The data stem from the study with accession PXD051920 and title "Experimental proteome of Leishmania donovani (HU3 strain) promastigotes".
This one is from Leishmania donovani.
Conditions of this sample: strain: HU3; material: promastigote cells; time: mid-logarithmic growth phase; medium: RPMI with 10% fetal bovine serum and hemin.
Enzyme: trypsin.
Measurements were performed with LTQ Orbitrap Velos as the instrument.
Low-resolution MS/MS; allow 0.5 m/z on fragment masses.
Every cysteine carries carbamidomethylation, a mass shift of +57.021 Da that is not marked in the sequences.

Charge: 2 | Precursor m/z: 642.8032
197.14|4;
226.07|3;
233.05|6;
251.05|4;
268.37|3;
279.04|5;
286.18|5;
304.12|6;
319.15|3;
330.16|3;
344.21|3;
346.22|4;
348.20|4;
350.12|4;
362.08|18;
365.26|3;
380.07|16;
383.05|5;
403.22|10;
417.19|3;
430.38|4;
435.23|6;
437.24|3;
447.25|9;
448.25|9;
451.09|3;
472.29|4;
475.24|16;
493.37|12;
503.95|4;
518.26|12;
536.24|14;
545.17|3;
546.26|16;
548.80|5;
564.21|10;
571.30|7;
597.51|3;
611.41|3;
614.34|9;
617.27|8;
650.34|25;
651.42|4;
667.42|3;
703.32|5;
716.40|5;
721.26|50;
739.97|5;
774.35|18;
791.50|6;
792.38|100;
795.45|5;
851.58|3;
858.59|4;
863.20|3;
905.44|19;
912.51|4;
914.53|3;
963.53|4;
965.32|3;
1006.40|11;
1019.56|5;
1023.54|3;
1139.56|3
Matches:
- YDTIAANTMER 99%
Modifications: none | Formula: C53H85N15O20S | Monoisotopic mass: 1283.5816 Da | Backbone bonds with an ion: 8 of 10 | Measured neutral mass: 1283.592 Da | Residues the ladder does not order: Y1-D2, E10-R11
Marked peaks: a2+ = 251.05, b2+ = 279.04, y2-H2O+ = 286.18, y2+ = 304.12, b3-H2O+ = 362.08, b3+ = 380.07, y3-H2O+ = 417.19, y3+ = 435.23, b4-H2O+ = 475.24, b4+ = 493.37, y4-H2O+ = 518.26, y4+ = 536.24, b5-H2O+ = 546.26, b5+ = 564.21, b6-H2O+ = 617.27, y5+ = 650.34, y5+ 13C = 651.42, y6-H2O+ = 703.32, y6+ = 721.26, y7-H2O+ = 774.35, y7+ = 792.38, y8+ = 905.44, y9+ = 1006.40